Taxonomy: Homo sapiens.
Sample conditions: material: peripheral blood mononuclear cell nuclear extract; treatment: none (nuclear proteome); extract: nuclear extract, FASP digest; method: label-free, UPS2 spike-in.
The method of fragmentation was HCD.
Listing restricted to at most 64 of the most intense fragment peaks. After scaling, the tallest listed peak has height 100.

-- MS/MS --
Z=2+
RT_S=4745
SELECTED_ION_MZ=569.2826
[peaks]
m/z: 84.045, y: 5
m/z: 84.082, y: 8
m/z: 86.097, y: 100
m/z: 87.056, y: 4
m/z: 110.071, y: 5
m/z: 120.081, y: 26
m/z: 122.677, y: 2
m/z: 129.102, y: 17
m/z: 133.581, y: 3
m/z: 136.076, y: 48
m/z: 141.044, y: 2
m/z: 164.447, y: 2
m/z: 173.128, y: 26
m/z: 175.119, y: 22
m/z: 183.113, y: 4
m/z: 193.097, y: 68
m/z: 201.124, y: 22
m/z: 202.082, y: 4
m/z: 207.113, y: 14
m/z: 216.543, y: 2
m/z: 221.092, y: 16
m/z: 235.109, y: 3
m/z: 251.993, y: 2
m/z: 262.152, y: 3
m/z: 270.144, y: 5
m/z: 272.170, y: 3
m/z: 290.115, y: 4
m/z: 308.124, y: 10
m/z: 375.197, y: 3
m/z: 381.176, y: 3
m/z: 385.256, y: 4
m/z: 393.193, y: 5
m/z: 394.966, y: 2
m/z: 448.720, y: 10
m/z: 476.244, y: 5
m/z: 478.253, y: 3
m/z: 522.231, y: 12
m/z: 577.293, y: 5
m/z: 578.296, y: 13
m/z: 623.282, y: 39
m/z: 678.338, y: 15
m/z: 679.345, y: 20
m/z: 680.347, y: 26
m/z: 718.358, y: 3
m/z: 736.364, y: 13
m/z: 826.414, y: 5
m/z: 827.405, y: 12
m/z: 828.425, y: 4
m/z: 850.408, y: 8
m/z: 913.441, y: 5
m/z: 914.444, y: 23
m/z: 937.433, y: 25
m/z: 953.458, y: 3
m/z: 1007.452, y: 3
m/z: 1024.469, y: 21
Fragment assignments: 86.097 (immonium L/I); 623.282 (y5+); 173.128 (a2+); 937.433 (y8+); 201.124 (b2+); 175.119 (y1+); 1024.469 (y9+); 736.364 (y6+); 522.231 (y4+); 850.408 (y7+); 270.144 (b3-H2O+); 393.193 (y3+); 84.045 (immonium E-H2O); 202.082 (int SN); 87.056 (immonium N); 183.113 (b2-H2O+); 262.152 (y2+); 1007.452 (y9-NH3+); 718.358 (y6-H2O+)
First choice: ISSNLTEMSR
Chance of being right: 99%
Molecular formula: C45H80N14O18S
Calculated mass: 1136.5496 Da
Precursor mass error: +0.9 ppm
Source protein: Talin-1 (TLN1, Q9Y490)
Protein positions: 580-589
Species: Homo sapiens
Precursor neutral mass: 1136.551 Da
Order taken from the database: none